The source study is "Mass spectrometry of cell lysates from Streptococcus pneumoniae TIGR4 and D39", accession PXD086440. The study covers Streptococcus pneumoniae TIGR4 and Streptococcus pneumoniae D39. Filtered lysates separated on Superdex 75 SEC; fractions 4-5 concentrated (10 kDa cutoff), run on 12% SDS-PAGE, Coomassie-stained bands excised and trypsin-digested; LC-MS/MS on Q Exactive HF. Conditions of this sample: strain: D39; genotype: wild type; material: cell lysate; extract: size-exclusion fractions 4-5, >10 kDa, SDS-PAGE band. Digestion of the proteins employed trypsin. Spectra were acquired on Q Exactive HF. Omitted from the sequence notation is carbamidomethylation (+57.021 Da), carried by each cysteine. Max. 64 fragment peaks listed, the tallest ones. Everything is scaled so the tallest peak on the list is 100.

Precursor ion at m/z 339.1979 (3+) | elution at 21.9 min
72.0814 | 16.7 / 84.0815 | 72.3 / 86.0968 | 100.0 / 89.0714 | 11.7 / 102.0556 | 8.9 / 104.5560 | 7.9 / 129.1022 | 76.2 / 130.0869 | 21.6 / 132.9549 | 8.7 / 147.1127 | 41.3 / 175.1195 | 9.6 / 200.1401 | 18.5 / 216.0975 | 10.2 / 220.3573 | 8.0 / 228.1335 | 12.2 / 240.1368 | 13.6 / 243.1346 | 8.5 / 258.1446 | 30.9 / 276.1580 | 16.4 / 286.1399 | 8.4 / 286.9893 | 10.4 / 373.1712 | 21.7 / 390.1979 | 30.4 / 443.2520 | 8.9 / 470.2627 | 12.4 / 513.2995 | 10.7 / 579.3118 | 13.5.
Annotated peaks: K-17 immonium = 84.0815 | L/I immonium = 86.0968 | E immonium = 102.0556 | y(1)-18 = 129.1022 | y(1)-17 = 130.0869 | y(1) = 147.1127 | b(2) = 200.1401 | internal LN = 228.1335 | internal LE = 243.1346 | y(2)-18 = 258.1446 | y(2) = 276.1580 | y(3)-17 = 373.1712 | y(3) = 390.1979 | b(5) = 513.2995
Sequences that fit:
  AKLEALNEK: high
Mods: none | Monoisotopic mass: 1014.5710 Da | Precursor mass error: +0.9 ppm | Bond coverage: 5 of 8 | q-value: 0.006 | Measured neutral mass: 1014.572 Da | Order taken from the database: A1-K2, L3-A5